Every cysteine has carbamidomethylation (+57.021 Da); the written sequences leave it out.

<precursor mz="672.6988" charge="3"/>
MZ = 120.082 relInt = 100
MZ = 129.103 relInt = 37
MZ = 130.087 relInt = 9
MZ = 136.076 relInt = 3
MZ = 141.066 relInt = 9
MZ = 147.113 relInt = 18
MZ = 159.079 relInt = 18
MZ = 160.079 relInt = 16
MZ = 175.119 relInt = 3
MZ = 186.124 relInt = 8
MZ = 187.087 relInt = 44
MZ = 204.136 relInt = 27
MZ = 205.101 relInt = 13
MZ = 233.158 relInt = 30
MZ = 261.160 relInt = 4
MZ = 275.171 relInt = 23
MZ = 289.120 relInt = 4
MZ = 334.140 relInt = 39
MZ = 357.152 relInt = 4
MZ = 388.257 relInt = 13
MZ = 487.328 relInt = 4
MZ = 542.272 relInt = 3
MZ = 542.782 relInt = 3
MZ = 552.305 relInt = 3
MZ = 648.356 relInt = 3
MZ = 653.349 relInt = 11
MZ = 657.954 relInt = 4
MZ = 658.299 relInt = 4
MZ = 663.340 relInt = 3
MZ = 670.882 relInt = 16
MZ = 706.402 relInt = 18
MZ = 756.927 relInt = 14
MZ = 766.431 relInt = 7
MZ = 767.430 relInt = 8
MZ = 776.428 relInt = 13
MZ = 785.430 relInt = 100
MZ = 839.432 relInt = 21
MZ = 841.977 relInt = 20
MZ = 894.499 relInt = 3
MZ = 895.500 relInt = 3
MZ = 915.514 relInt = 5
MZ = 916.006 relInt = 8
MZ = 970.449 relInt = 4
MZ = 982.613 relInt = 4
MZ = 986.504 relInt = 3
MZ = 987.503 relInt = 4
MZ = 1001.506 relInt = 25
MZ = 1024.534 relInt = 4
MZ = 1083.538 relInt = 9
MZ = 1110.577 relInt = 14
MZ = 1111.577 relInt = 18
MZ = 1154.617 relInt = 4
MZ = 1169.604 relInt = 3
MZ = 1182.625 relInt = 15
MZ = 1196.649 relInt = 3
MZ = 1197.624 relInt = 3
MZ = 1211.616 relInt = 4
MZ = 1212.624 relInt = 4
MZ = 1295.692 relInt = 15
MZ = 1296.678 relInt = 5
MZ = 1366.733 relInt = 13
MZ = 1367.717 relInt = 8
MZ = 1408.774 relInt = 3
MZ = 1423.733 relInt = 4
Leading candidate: GEFIGTAGSVDRPEIVLAGK
Probability: 0.99
Modifications: none | Molecular formula: C89H146N24O29 | Mass error: +2.9 ppm | Intensity explained: 57% | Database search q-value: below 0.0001 | Source protein: Cyclic beta 1-2 glucan synthetase (BruAb1_0108, Q57FR0) | Taxon: Brucella abortus | Measured neutral mass: 2015.075 Da | Residues whose order the peaks leave open: G1-E2, G8-D11, R12-I15
Peak labels:
MZ = 120.082 relInt = 100 annotation = F immonium
MZ = 129.103 relInt = 37 annotation = y1-H2O
MZ = 130.087 relInt = 9 annotation = y1-NH3
MZ = 136.076 relInt = 3 annotation = ?
MZ = 141.066 relInt = 9 annotation = ?
MZ = 147.113 relInt = 18 annotation = y1
MZ = 159.079 relInt = 18 annotation = a2
MZ = 160.079 relInt = 16 annotation = ?
MZ = 175.119 relInt = 3 annotation = ?
MZ = 186.124 relInt = 8 annotation = y2-H2O
MZ = 187.087 relInt = 44 annotation = ?
MZ = 204.136 relInt = 27 annotation = y2
MZ = 205.101 relInt = 13 annotation = ?
MZ = 233.158 relInt = 30 annotation = ?
MZ = 261.160 relInt = 4 annotation = int(FI)
MZ = 275.171 relInt = 23 annotation = y3
MZ = 289.120 relInt = 4 annotation = ?
MZ = 334.140 relInt = 39 annotation = b3
MZ = 357.152 relInt = 4 annotation = ?
MZ = 388.257 relInt = 13 annotation = y4
MZ = 487.328 relInt = 4 annotation = y5
MZ = 542.272 relInt = 3 annotation = ?
MZ = 542.782 relInt = 3 annotation = ?
MZ = 552.305 relInt = 3 annotation = ?
MZ = 648.356 relInt = 3 annotation = ?
MZ = 653.349 relInt = 11 annotation = ?
MZ = 657.954 relInt = 4 annotation = ?
MZ = 658.299 relInt = 4 annotation = ?
MZ = 663.340 relInt = 3 annotation = ?
MZ = 670.882 relInt = 16 annotation = y13++
MZ = 706.402 relInt = 18 annotation = y14++
MZ = 756.927 relInt = 14 annotation = y15++
MZ = 766.431 relInt = 7 annotation = ?
MZ = 767.430 relInt = 8 annotation = ?
MZ = 776.428 relInt = 13 annotation = y16-H2O++
MZ = 785.430 relInt = 100 annotation = y16++
MZ = 839.432 relInt = 21 annotation = ?
MZ = 841.977 relInt = 20 annotation = y17++
MZ = 894.499 relInt = 3 annotation = ?
MZ = 895.500 relInt = 3 annotation = ?
MZ = 915.514 relInt = 5 annotation = y18++
MZ = 916.006 relInt = 8 annotation = ?
MZ = 970.449 relInt = 4 annotation = ?
MZ = 982.613 relInt = 4 annotation = y9
MZ = 986.504 relInt = 3 annotation = ?
MZ = 987.503 relInt = 4 annotation = ?
MZ = 1001.506 relInt = 25 annotation = ?
MZ = 1024.534 relInt = 4 annotation = ?
MZ = 1083.538 relInt = 9 annotation = ?
MZ = 1110.577 relInt = 14 annotation = ?
MZ = 1111.577 relInt = 18 annotation = ?
MZ = 1154.617 relInt = 4 annotation = ?
MZ = 1169.604 relInt = 3 annotation = ?
MZ = 1182.625 relInt = 15 annotation = ?
MZ = 1196.649 relInt = 3 annotation = ?
MZ = 1197.624 relInt = 3 annotation = ?
MZ = 1211.616 relInt = 4 annotation = ?
MZ = 1212.624 relInt = 4 annotation = ?
MZ = 1295.692 relInt = 15 annotation = ?
MZ = 1296.678 relInt = 5 annotation = ?
MZ = 1366.733 relInt = 13 annotation = ?
MZ = 1367.717 relInt = 8 annotation = ?
MZ = 1408.774 relInt = 3 annotation = ?
MZ = 1423.733 relInt = 4 annotation = ?

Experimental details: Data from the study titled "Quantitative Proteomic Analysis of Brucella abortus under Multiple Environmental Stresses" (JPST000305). The sample was prepared from Brucella abortus. The sample was digested using trypsin. Instrument: Q Exactive.